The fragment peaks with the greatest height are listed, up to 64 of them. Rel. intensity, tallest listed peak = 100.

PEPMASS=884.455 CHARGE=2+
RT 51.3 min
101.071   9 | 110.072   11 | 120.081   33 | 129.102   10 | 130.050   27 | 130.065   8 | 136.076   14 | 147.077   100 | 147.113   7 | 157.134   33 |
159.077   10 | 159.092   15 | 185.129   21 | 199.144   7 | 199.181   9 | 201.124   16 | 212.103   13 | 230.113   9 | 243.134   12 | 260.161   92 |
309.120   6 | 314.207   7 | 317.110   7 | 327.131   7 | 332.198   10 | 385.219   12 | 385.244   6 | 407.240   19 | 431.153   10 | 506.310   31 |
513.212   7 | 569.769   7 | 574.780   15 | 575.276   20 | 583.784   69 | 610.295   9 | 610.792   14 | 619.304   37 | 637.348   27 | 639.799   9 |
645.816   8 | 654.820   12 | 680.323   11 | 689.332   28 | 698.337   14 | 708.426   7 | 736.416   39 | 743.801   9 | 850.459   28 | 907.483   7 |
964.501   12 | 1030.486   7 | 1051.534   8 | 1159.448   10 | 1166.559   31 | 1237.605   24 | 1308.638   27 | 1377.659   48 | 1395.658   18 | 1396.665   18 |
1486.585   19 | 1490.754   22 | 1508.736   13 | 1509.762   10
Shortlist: {"VVAHVMVNGGSDAASLLQ": "99%"}
PTMs: none
Calculated monoisotopic mass: 1766.8985 Da
From protein: Basic proline-rich protein-like (LOC116304569, A0A6P8IVP7)
Protein positions: 262-279
Measured neutral mass: 1766.895 Da
Order not fixed by the main ion series: A3-H4
Annotation: 101.071 (Q immonium) | 110.072 (H immonium) | 130.050 (y1-NH3) | 147.077 (y1) | 159.077 (int. AS) | 199.144 (b2) | 201.124 (int. SL) | 212.103 (int. AAS-H2O) | 230.113 (int. AAS) | 243.134 (y2-NH3) | 260.161 (y2) | 314.207 (int. SLL) | 317.110 (int. GGSD) | 385.244 (int. ASLL) | 407.240 (b4) | 506.310 (b5) | 574.780 (b12-H2O²⁺) | 575.276 (b12-NH3²⁺) | 583.784 (b12²⁺) | 610.295 (b13-H2O²⁺) | 610.792 (b13-NH3²⁺) | 619.304 (b13²⁺) | 637.348 (b6) | 645.816 (b14-H2O²⁺) | 654.820 (b14²⁺) | 689.332 (b15-H2O²⁺) | 698.337 (b15²⁺) | 708.426 (a7) | 736.416 (b7) | 850.459 (b8) | 907.483 (b9) | 964.501 (b10) | 1051.534 (b11) | 1166.559 (b12) | 1237.605 (b13) | 1308.638 (b14) | 1377.659 (b15-H2O) | 1395.658 (b15) | 1396.665 (b15+i) | 1490.754 (b16-H2O) | 1508.736 (b16)

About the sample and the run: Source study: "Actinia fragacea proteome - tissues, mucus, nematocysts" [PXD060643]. Organism of origin: Actinia fragacea. The protease used was trypsin. For these measurements the instrument was Q Exactive HF and fragmentation was done by HCD.